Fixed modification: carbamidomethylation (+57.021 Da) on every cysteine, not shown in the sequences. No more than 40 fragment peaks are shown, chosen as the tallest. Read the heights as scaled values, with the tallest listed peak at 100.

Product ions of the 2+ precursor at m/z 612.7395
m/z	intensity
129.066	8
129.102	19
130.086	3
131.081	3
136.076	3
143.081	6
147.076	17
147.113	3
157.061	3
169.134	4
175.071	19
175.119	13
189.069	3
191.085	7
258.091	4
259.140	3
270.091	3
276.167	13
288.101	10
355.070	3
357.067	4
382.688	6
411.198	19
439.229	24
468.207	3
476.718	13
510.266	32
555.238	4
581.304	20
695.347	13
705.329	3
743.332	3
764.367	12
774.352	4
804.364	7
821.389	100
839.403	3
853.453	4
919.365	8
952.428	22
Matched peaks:
175.119 y1 +R
276.167 y2 +T
439.229 y3 +Y
510.266 y4 +A
581.304 y5 +A
695.347 y6 +N
919.365 y8 +GS[Phospho]
175.071 b2 +SS
259.140 y2-17
764.367 y7-98
382.688 y7-98(2+)
821.389 y8-98
411.198 y8-98(2+)
952.428 y9-98
476.718 y9-98(2+)
157.061 b2-18
288.101 b3-18
147.076 a2
143.081 internal-AA
189.069 internal-MG
136.076 Imm-Y
Best match: SSMGS[Phospho]NAAYTR
Posterior probability: 99%
Mods: phosphorylation on S5
Elemental formula: C45H74N15O21PS
Monoisotopic mass: 1223.4642 Da
Explained intensity: 80%
Bonds covered: 8 of 10
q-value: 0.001
Observed mass: 1223.464 Da

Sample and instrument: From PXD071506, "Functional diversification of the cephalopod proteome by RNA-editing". Organisms in this study: Homo sapiens and Doryteuthis pealeii. The proteins had been digested by trypsin. Fragmentation was carried out by HCD, with Orbitrap Exploris 480 as the instrument.